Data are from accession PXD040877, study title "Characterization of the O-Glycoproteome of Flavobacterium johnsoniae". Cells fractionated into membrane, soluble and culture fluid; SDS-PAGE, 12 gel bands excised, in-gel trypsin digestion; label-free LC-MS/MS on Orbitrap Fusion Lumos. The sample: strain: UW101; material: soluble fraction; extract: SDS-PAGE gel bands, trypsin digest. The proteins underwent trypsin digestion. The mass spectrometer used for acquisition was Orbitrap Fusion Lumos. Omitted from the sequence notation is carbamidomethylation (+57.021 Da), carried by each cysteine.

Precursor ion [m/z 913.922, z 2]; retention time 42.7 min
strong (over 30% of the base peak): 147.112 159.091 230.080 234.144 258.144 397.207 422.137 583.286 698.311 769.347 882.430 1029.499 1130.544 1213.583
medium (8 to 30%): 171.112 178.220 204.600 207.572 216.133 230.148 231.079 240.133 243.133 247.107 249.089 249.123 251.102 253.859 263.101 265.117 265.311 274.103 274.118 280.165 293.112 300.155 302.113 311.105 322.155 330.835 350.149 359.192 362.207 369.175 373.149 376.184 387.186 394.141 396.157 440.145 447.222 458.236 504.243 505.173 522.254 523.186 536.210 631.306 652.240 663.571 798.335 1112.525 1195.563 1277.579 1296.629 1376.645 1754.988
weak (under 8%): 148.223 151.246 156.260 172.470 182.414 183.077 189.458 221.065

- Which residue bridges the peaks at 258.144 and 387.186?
  The difference is 129.042, which corresponds to glutamate (E), residue mass 129.043.

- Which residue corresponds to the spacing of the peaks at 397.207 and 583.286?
  The gap is 186.079, which matches tryptophan (W), residue mass 186.079.

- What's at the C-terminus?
  K (lysine).

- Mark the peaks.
  * 147.112 = y1+
* 159.091 = Imm-W
* 171.112 = internal GI
* 216.133 = y2-H2O+
* 230.148 = a3+
* 231.079 = internal M(ox)T-H2O
* 234.144 = y2+
* 240.133 = b3-H2O+
* 243.133 = internal IE
* 249.089 = internal M(ox)T
* 249.123 = internal TF
* 251.102 = internal YS
* 258.144 = b3+
* 265.117 = internal EY-CO
* 274.118 = internal DW-CO
* 293.112 = internal EY
* 300.155 = internal GIE
* 302.113 = internal DW
* 311.105 = internal YM(ox)
* 322.155 = internal WY-CO
* 350.149 = internal WY
* 359.192 = a4+
* 362.207 = internal TFL
* 369.175 = b4-H2O+
* 373.149 = internal ADW
* 387.186 = b4+
* 396.157 = internal M(ox)TF
* 397.207 = y3+
* 422.137 = internal EYM(ox)-H2O
* 440.145 = internal EYM(ox)
* 447.222 = internal FLAD
* 536.210 = internal ADWY
* 583.286 = y4+
* 698.311 = y5+
* 769.347 = y6+
* 798.335 = b7+
* 882.430 = y7+
* 1029.499 = y8+
* 1130.544 = y9+
* 1213.583 = y10-CH4SO+
* 1277.579 = y10+
* 1376.645 = y11-CH4SO+

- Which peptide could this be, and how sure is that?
  SGIEYM(ox)TFLADWYSK
Certainty: strong